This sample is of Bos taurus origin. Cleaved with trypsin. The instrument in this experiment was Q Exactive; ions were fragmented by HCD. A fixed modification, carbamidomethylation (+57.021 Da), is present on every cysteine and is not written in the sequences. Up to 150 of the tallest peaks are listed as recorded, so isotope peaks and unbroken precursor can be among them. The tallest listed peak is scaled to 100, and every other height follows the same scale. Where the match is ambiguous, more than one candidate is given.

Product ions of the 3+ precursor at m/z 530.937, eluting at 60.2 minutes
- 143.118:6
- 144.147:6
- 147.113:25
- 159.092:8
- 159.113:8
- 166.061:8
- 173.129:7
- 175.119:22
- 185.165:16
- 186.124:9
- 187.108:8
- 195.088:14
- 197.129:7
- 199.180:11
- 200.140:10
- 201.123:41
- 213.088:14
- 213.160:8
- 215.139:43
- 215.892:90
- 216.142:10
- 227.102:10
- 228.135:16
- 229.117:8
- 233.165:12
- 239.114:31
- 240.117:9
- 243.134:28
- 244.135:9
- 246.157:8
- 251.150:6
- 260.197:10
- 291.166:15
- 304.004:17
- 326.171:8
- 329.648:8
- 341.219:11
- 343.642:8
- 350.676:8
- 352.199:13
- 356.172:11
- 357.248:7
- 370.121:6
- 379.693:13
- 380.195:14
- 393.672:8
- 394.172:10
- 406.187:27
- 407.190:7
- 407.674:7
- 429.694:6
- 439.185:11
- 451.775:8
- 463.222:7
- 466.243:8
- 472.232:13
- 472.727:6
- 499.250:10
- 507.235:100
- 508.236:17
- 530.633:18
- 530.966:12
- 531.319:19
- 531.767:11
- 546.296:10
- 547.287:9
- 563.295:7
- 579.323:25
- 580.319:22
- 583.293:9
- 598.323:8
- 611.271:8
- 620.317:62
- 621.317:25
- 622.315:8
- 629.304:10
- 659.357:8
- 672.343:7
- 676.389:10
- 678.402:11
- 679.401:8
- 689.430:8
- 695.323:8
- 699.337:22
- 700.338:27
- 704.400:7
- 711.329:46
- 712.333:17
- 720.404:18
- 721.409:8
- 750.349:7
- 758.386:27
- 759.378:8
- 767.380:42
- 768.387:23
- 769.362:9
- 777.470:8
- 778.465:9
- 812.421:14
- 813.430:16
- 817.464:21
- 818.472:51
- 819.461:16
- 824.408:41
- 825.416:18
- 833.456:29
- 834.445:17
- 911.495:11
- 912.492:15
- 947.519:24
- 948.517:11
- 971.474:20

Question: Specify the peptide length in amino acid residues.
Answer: 14 residues in total.

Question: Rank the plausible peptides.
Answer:
1. SGKPEPDIFLTCAR (firm, 99%)

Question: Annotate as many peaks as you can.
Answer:
ion	m/z
y1+	175.119
y3-NH3++	195.088
y2+	246.157
int. PDI	326.171
b4-H2O+	352.199
b7++	356.172
y3+	406.187
y3+ M+1	407.190
int. PEPD	439.185
b5+	499.250
y4+	507.235
y4+ M+1	508.236
y5+	620.317
y5+ M+1	621.317
y5+ M+2	622.315
int. PEPDIF	699.337
b13-NH3++	700.338
b7+	711.329
b7+ M+1	712.333
y6-NH3+	750.349
y6+	767.380
y6+ M+1	768.387
b8+	824.408
b8+ M+1	825.416
b9+	971.474

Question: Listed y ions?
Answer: y1, y2, y3, y4, y5 and y6.